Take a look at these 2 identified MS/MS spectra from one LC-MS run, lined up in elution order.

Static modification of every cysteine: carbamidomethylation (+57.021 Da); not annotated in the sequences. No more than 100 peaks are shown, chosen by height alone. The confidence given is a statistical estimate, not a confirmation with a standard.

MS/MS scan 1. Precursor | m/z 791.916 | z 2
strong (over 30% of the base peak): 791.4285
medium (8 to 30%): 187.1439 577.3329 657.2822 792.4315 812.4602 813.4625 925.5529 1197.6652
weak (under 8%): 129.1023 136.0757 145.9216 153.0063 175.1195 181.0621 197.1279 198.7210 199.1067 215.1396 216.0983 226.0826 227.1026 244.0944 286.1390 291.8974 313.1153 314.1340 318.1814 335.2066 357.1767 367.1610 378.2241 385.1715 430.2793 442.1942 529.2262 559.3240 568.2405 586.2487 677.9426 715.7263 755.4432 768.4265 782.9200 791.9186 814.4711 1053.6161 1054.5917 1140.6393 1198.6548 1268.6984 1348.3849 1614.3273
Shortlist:
1. (ac)-QGSAGSGAIGPVEAAIR (confidence 99%)
Bonds covered: 10 of 16
Ion assignments: 812.4602 = y8 | 813.4625 = y8 iso1 | 925.5529 = y9 | 1197.6652 = y13 | 1053.6161 = y11 | 755.4432 = y7 | 430.2793 = y4 | 1140.6393 = y12 | 559.3240 = y5 | 814.4711 = y8 iso2 | 216.0983 = internal-GSA | 175.1195 = y1 | 1268.6984 = y14 | 791.9186 = p²⁺ | 782.9200 = p-H2O²⁺ | 197.1279 = internal-PV

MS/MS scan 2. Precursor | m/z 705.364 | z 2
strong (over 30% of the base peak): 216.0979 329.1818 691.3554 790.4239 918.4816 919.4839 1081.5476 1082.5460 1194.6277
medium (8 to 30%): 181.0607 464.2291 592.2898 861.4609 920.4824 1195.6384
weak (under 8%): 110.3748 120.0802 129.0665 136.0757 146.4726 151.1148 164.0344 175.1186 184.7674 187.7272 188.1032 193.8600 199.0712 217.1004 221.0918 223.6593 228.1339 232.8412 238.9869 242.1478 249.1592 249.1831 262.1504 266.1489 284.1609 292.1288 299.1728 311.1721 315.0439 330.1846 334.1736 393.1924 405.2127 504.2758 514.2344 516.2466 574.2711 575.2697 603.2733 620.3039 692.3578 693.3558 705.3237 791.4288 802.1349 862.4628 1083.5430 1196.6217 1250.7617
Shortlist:
1. SQLYGAVVQAMSR (confidence 99%)
Bonds covered: 11 of 12
Ion assignments: 216.0979 = b2 | 918.4816 = y9 | 1081.5476 = y10 | 329.1818 = b3 | 691.3554 = y6 | 1194.6277 = y11 | 1082.5460 = y10 iso1 | 919.4839 = y9 iso1 | 790.4239 = y7 | 1195.6384 = y11 iso1 | 592.2898 = y5 | 861.4609 = y8 | 464.2291 = y4 | 920.4824 = y9 iso2 | 1083.5430 = y10 iso2 | 692.3578 = y6 iso1 | 199.0712 = b2-NH3 | 791.4288 = y7 iso1 | 136.0757 = imm. Y | 217.1004 = b2 iso1 | 862.4628 = y8 iso1 | 175.1186 = y1 | 405.2127 = internal-QLY | 693.3558 = y6 iso2 | 262.1504 = y2 | 393.1924 = y3 | 330.1846 = b3 iso1 | 292.1288 = internal-YGA | 311.1721 = b3-H2O | 620.3039 = b6 | 228.1339 = internal-VQ | 603.2733 = b6-NH3 | 574.2711 = y5-H2O | 299.1728 = internal-VQA | 221.0918 = internal-YG | 188.1032 = a2 | 334.1736 = internal-LYG | 129.0665 = internal-GA | 242.1478 = internal-QL

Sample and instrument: The sample was taken from Homo sapiens. Spectra were acquired by HCD fragmentation.